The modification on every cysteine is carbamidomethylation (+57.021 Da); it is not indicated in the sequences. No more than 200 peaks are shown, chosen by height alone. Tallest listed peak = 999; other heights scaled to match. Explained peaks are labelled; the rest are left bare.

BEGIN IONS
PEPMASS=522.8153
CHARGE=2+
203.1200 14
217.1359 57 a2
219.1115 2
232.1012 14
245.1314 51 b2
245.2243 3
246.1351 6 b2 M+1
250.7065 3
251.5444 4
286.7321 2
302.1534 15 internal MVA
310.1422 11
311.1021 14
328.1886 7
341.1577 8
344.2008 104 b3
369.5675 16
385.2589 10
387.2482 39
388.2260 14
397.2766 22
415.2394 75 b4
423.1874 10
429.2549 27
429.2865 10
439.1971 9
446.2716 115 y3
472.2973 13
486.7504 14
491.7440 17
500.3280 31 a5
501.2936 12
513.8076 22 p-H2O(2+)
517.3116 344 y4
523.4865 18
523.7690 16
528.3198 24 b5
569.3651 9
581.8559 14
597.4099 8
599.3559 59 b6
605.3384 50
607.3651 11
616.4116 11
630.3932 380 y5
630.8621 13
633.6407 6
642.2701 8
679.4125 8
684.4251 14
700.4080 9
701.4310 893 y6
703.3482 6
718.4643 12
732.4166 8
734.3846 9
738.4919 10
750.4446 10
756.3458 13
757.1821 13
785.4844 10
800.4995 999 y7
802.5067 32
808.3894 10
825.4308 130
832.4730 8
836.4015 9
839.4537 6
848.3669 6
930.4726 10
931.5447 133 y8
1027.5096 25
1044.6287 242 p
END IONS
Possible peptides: {"LMVALAK(+86.04)GR": "90%"}
Modified residues: hydroxyisobutyrylation on K7
Molecular formula: C46H85N13O12S
Theoretical neutral mass: 1043.6161 Da
Precursor mass error: -0.1 ppm
Explained intensity: 81%
Cleavages seen: 6 of 8
Species: Mus musculus
Observed mass: 1043.616 Da
Residues whose order the peaks leave open: K7-R9

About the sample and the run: organism=Mus musculus. Sample details: material: kidney. Digested with trypsin. The mass spectrometer was timsTOF Pro. Fragments with a clear isotope pattern were recalculated as singly charged ions.